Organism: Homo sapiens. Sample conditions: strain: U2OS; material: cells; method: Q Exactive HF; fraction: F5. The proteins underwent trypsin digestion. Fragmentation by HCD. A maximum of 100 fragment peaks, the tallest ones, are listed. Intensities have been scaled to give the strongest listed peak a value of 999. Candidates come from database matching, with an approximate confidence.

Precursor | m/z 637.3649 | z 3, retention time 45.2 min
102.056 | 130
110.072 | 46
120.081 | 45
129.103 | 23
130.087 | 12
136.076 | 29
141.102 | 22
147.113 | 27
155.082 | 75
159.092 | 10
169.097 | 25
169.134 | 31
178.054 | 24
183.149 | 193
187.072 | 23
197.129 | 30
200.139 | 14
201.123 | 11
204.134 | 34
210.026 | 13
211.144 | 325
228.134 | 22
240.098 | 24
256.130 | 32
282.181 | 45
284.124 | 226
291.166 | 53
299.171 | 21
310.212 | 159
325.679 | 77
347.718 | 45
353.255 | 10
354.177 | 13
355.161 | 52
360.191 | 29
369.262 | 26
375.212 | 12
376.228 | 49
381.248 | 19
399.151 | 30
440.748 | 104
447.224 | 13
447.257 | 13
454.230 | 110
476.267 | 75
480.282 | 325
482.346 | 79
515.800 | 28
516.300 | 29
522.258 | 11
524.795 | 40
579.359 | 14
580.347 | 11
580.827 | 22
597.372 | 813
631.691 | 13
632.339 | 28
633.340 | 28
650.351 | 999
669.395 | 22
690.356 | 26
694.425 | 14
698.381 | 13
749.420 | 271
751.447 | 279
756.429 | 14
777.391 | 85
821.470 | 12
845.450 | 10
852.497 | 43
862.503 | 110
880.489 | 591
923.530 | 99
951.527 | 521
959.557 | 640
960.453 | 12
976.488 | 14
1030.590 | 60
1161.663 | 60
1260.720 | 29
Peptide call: RLVLDPGEAPLVPVYSGK 0.99
Monoisotopic mass: 1909.0673 Da
Protein match: NFATC2-interacting protein (NFATC2IP, Q8NCF5)
Residues: 112-129
Protein's organism: Homo sapiens
Observed mass: 1909.073 Da
Order not fixed by the main ion series: R1-V3, P13-V14
Assigned peaks: imm E = 102.056 | y1-H2O = 129.103 | y1-NH3 = 130.087 | imm Y = 136.076 | internal AP-CO = 141.102 | y1 = 147.113 | internal PG = 155.082 | internal AP = 169.097 | internal VP-CO = 169.134 | internal PL-CO = 183.149 | internal GE = 187.072 | internal VP = 197.129 | y2 = 204.134 | internal PL = 211.144 | internal APL = 282.181 | internal PGE = 284.124 | y3 = 291.166 | internal PLV = 310.212 | y6^2 = 325.679 | b6^2 = 347.718 | internal PGEA = 355.161 | internal PVY = 360.191 | b3 = 369.262 | y7^2 = 375.212 | b7^2 = 376.228 | internal APLV = 381.248 | internal DPGE = 399.151 | b8^2 = 440.748 | internal PVYS = 447.224 | y4 = 454.230 | b9^2 = 476.267 | y9^2 = 480.282 | b4 = 482.346 | y10^2 = 515.800 | y10^2 M+1 = 516.300 | b10^2 = 524.795 | b5-H2O = 579.359 | b5-NH3 = 580.347 | b5 = 597.372 | parent-NH3^3 = 631.691 | y6-H2O = 632.339 | y6 = 650.351 | internal PLVPVY = 669.395 | b6 = 694.425 | y7 = 749.420 | b7 = 751.447 | a8 = 852.497 | y8 = 862.503 | b8 = 880.489 | a9 = 923.530 | b9 = 951.527 | y9 = 959.557 | y10 = 1030.590 | b11 = 1161.663